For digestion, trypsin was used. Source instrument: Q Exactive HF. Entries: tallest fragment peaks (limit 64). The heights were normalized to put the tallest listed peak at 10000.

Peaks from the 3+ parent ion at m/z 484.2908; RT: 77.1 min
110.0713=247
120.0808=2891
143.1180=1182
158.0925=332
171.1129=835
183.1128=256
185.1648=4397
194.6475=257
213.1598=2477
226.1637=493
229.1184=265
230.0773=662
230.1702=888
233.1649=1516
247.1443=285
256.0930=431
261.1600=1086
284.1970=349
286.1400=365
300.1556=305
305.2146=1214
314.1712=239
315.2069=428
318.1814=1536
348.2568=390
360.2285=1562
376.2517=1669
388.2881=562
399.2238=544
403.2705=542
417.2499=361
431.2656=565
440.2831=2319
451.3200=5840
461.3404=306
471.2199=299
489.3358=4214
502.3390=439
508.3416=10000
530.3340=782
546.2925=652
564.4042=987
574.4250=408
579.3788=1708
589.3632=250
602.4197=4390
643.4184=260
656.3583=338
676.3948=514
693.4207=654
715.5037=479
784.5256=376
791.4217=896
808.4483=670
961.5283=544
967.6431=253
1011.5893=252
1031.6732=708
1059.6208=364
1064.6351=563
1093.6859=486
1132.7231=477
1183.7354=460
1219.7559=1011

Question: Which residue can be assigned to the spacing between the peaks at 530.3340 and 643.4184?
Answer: The step is 113.0844; leucine or isoleucine (L/I) has residue mass 113.0841 and matches it.

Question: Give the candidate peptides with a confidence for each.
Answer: {"LVFLGLDNAGK(+304.21)": "99%"}

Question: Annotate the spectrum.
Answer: imm. F at 120.0808, internal-LG-CO at 143.1180, internal-LG at 171.1129, a2 at 185.1648, b2 at 213.1598, y1^2 at 226.1637, internal-LD at 229.1184, internal-DN at 230.0773, internal-FL-CO at 233.1649, internal-VF at 247.1443, internal-FL at 261.1600, internal-LGL at 284.1970, internal-GLD at 286.1400, cleaved tag at 305.2146, internal-FLG at 318.1814, b3 at 360.2285, internal-LGLD at 399.2238, internal-VFLG at 417.2499, internal-FLGL at 431.2656, y1 at 451.3200, a5 at 502.3390, y2 at 508.3416, b5 at 530.3340, y3 at 579.3788, b6 at 643.4184, y4-NH3 at 676.3948, y4 at 693.4207, y5-NH3 at 791.4217, y5 at 808.4483, y7-NH3 at 961.5283

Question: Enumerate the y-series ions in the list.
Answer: y1, y2, y3, y4 and y5.

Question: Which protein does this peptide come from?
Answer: Small COPII coat GTPase SAR1B (Sar1b, Q5HZY2), residues 28 to 38 (shared; other genes: 1).

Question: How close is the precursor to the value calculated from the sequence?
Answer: We calculate m/z 484.2911, so the error is -0.7 ppm.

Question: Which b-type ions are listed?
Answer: b2, b3, b5 and b6.